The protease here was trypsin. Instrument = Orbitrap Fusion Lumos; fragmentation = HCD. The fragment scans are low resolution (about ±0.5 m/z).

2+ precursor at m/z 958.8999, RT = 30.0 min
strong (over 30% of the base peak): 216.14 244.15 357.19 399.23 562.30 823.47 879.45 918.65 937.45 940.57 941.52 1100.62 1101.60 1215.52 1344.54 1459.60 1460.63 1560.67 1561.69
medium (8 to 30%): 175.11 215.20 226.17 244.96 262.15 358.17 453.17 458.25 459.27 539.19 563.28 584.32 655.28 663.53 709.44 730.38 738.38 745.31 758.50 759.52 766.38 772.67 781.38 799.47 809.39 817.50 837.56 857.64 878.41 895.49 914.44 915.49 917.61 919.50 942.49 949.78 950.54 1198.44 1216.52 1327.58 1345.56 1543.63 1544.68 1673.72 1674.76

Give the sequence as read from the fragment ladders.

The precursor, m/z 958.8999 with charge state 2+, has neutral mass 1915.785 Da.

From the C-terminus, the y series, with water plus one proton (19.018) as its origin:
y2 262.15: +243.13 = possibly D + K/Q, or E + N, or G + W, or R + S
y3 399.23: +137.08 = H
y4 562.30: +163.07 = Y
y5 709.44: +147.14 = F
y6 823.47: +114.03 = N
y7 937.45: +113.98 = N
y8 1100.62: +163.17 = Y
y9 1215.52: +114.90 = D
y10 1344.54: +129.02 = E
y11 1459.60: +115.06 = D
y12 1560.67: +101.07 = T
y13 1673.72: +113.05 = L/I
How far from the last y ion to MH+? 243.07 = possibly D + K/Q, or E + N, or G + W, or R + S

b ions: N-terminus first, starting mass one proton (1.007):
b2 244.15: +243.14 = possibly D + K/Q, or E + N, or G + W, or R + S
b3 357.19: +113.04 = L/I
b4 458.25: +101.06 = T
b 817.50: +359.25 = an open gap

The steps fix <gap 243.14>LTDEDYNNFYH<gap 243.13>, where a mass stands for residues that they leave open. Read L as L or I.

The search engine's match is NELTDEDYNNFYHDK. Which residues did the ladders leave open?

The gap of 243.14 is NE, calculated 243.086.
The gap of 243.13 is DK, calculated 243.122.
Its calculated mass is 1915.786 Da, and the precursor gives 1915.785.

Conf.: very strong, 99%
Fragment assignments:
a2: 216.14
b2-H2O: 226.17
b2: 244.15
y2: 262.15
b3: 357.19
b3 isotope: 358.17
y3: 399.23
b4: 458.25
y4: 562.30
y4 isotope: 563.28
y5: 709.44
y11 2+: 730.38
b7: 817.50
y6: 823.47
y13 2+: 837.56
y7: 937.45
p-H2O 2+: 949.78
y8: 1100.62
y8 isotope: 1101.60
y9-NH3: 1198.44
y9: 1215.52
y9 isotope: 1216.52
y10-NH3 or a11: 1327.58
y10: 1344.54
y10 isotope: 1345.56
y11: 1459.60
y11 isotope: 1460.63
y12-NH3: 1543.63
y12-NH3 isotope: 1544.68
y12: 1560.67
y12 isotope: 1561.69
y13: 1673.72
y13 isotope: 1674.76